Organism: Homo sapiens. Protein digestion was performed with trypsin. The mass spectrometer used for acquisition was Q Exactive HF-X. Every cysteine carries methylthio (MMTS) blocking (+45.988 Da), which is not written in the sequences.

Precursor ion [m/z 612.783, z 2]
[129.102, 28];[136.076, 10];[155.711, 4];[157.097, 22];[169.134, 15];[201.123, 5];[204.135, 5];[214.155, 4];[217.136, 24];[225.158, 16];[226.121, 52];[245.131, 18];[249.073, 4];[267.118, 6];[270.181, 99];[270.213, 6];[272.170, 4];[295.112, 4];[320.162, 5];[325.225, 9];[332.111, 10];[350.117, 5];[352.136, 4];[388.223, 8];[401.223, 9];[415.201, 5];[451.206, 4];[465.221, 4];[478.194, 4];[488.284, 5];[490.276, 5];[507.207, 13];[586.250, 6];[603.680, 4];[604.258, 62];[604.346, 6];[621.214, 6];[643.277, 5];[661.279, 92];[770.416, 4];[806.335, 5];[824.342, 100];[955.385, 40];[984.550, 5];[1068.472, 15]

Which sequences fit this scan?
GVLMYGPPGCGK - 0.99

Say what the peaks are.
- y2, 204.135
- y5, 507.207
- y6, 604.258
- y7, 661.279
- y8, 824.342
- y9, 955.385
- y9^2, 478.194
- y10, 1068.472
- b2, 157.097
- b3, 270.181
- b4, 401.223
- a2, 129.102
- internal LM-CO, 217.136
- internal LM, 245.131
- internal MY-CO, 267.118
- internal MY, 295.112
- Y immonium, 136.076

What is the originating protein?
26S proteasome regulatory subunit 6B (PSMC4, P43686), residues 201 to 212.

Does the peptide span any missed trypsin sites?
No site was missed.